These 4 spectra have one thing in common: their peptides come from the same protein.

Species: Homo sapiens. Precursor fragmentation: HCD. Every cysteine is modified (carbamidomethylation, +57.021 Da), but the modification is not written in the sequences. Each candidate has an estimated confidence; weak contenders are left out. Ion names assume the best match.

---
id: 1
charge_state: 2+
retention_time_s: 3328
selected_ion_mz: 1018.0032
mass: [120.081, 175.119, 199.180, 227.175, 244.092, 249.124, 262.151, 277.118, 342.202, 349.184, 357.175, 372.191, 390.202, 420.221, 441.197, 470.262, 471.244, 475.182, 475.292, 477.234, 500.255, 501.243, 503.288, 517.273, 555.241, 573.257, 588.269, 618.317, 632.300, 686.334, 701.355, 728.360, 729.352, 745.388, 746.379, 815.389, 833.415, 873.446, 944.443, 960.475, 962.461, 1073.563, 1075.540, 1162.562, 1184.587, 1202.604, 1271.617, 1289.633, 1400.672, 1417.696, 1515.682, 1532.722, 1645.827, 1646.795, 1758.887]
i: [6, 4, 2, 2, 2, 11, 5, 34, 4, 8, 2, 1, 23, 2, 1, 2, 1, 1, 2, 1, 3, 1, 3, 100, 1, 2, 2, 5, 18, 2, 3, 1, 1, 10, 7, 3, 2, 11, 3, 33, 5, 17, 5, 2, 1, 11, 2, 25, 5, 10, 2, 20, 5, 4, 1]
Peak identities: 175.119: y1, 262.151: y2, 349.184: y3, 420.221: y4, 517.273: y5, 632.300: y6, 745.388: y7, 873.446: y8, 960.475: y9, 1073.563: y10, 1202.604: y11, 1289.633: y12, 1417.696: y13, 1532.722: y14, 1645.827: y15, 1758.887: y16, 277.118: b2, 390.202: b3, 503.288: b4, 618.317: b5, 746.379: b6, 833.415: b7, 962.461: b8, 1075.540: b9, 1162.562: b10, 500.255: y5-NH3, 1184.587: y11-H2O, 1271.617: y12-H2O, 1400.672: y13-NH3, 1515.682: y14-NH3, 372.191: b3-H2O, 728.360: b6-H2O, 729.352: b6-NH3, 815.389: b7-H2O, 944.443: b8-H2O, 249.124: a2, 475.292: a4, 199.180: internal-LL-CO, 227.175: internal-LL, 244.092: internal-DQ, 342.202: internal-LLD, 357.175: internal-LDQ, 470.262: internal-LLDQ, 471.244: internal-ELLD, 120.081: immonium F
Sequences that fit:
* FELLDQSELSQLDPASSR	high, 99%

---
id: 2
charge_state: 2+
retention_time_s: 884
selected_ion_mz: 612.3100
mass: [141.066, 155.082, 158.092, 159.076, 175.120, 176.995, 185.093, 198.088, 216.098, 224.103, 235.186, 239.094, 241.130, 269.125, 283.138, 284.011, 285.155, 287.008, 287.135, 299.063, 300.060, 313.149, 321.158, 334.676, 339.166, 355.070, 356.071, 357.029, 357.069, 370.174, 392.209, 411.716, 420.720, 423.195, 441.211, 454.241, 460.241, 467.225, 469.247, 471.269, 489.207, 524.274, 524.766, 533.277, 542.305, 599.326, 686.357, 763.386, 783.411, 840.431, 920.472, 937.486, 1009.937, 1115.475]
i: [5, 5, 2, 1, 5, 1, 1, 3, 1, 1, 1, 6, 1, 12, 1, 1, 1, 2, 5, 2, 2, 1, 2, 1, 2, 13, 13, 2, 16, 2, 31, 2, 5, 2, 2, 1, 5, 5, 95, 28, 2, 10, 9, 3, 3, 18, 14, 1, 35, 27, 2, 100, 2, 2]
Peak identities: 175.120: y1, 471.269: y4, 542.305: y5, 599.326: y6, 686.357: y7, 783.411: y8, 392.209: y8++, 840.431: y9, 420.720: y9++, 937.486: y10, 469.247: y10++, 533.277: y11++, 159.076: b2, 287.135: b3, 441.211: b5, 158.092: y1-NH3, 454.241: y4-NH3, 334.676: y7-H2O++, 411.716: y9-H2O++, 460.241: y10-H2O++, 524.274: y11-H2O++, 524.766: y11-NH3++, 141.066: b2-H2O, 269.125: b3-H2O, 423.195: b5-H2O, 155.082: internal-PG, 185.093: internal-PS, 198.088: internal-SQ-H2O, 216.098: internal-SQ, 283.138: internal-QPG, 313.149: internal-SQP, 339.166: internal-PGPS, 370.174: internal-SQPG, 467.225: internal-PGPSGA
Sequences that fit:
* ASQPGPSGAPAQR	high, 99%

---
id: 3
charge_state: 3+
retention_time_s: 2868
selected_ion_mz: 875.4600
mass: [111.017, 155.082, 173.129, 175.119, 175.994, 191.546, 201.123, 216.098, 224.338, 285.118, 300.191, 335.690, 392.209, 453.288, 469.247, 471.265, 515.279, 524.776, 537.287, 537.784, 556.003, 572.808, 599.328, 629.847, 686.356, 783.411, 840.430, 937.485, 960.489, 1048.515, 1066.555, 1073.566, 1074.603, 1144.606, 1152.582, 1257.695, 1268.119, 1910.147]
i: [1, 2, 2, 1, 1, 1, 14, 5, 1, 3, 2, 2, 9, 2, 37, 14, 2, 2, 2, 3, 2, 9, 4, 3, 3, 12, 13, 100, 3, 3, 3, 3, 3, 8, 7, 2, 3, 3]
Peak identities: 175.119: y1, 471.265: y4, 599.328: y6, 686.356: y7, 783.411: y8, 392.209: y8++, 840.430: y9, 937.485: y10, 469.247: y10++, 1152.582: y12, 201.123: b2, 300.191: b3, 515.279: b5, 960.489: b9, 1073.566: b10, 1144.606: b11, 1257.695: b12, 1048.515: y11-NH3, 173.129: a2, 155.082: internal-PG, 216.098: internal-SQ
Sequences that fit:
* SLVSQGM(ox)IQLALSGASQPGPSGAPAQR	fairly high, 90%

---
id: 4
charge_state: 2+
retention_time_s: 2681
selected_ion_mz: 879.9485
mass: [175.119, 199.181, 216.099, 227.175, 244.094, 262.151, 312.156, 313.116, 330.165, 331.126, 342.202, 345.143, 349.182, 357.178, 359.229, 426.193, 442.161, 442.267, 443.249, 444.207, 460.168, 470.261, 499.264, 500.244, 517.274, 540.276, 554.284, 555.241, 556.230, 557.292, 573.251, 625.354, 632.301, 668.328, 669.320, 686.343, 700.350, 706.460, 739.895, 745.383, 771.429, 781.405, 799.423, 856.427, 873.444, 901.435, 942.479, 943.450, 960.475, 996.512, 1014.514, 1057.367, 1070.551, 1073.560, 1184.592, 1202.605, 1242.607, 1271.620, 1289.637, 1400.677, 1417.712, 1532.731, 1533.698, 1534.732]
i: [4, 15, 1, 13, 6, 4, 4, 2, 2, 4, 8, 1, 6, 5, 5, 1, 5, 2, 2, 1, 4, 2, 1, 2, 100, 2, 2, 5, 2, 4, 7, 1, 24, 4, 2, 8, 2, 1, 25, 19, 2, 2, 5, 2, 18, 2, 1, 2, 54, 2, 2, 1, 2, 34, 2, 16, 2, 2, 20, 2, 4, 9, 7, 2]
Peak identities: 175.119: y1, 262.151: y2, 349.182: y3, 517.274: y5, 632.301: y6, 745.383: y7, 873.444: y8, 960.475: y9, 1073.560: y10, 1202.605: y11, 1289.637: y12, 1417.712: y13, 1532.731: y14, 227.175: b2, 342.202: b3, 470.261: b4, 557.292: b5, 686.343: b6, 799.423: b7, 1014.514: b9, 1242.607: b11, 499.264: y5-H2O, 500.244: y5-NH3, 856.427: y8-NH3, 943.450: y9-NH3, 1184.592: y11-H2O, 1271.620: y12-H2O, 1400.677: y13-NH3, 700.350: y13-H2O++, 668.328: b6-H2O, 781.405: b7-H2O, 996.512: b9-H2O, 199.181: a2, 442.267: a4, 771.429: a7, 216.099: internal-QS, 244.094: internal-DQ, 312.156: internal-SEL-H2O, 313.116: internal-DQS-H2O, 330.165: internal-SEL, 331.126: internal-DQS, 345.143: internal-QSE, 357.178: internal-LDQ, 444.207: internal-LDQS, 460.168: internal-DQSE
Sequences that fit:
* LLDQSELSQLDPASSR	high, 99%

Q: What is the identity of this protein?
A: Reticulophagy regulator 3 (RETREG3, Q86VR2).

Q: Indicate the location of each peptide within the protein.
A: SLVSQGMIQLALSGASQPGPSGAPAQR (399-425), ASQPGPSGAPAQR (413-425), FELLDQSELSQLDPASSR (447-464), LLDQSELSQLDPASSR (449-464).

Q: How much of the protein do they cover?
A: Coverage: 45 of 466 residues, 10%.